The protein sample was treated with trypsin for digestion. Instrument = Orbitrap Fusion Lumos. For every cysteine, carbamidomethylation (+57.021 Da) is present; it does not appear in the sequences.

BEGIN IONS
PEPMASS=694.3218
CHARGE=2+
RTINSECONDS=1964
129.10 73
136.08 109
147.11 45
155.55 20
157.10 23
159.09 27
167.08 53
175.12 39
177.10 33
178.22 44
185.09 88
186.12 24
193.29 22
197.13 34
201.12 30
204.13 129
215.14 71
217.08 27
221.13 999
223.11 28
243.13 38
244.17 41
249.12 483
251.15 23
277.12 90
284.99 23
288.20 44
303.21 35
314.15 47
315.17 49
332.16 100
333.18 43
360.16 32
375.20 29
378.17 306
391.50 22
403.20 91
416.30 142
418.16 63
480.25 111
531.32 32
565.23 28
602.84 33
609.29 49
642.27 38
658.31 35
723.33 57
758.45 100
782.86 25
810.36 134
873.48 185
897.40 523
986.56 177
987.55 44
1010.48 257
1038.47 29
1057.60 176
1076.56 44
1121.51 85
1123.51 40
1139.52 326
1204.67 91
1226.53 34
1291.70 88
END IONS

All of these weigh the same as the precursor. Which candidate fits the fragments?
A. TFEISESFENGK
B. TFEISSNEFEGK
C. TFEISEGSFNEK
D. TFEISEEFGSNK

B fits best.

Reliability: 99%
Annotation: a2 221.13, y8 897.40, b2 249.12, y10 1139.52, b3 378.17, y9 1010.48, y7 810.36, y2 204.13, y4 480.25, int. FE 277.12, y10-H2O 1121.51, y1-H2O 129.10, int. EI-CO 215.14, int. SSNE 418.16, y6 723.33, y3-H2O 315.17, y5 609.29, y1 147.11, y3 333.18, int. EI 243.13, b3-H2O 360.16, int. IS 201.12, y2-H2O 186.12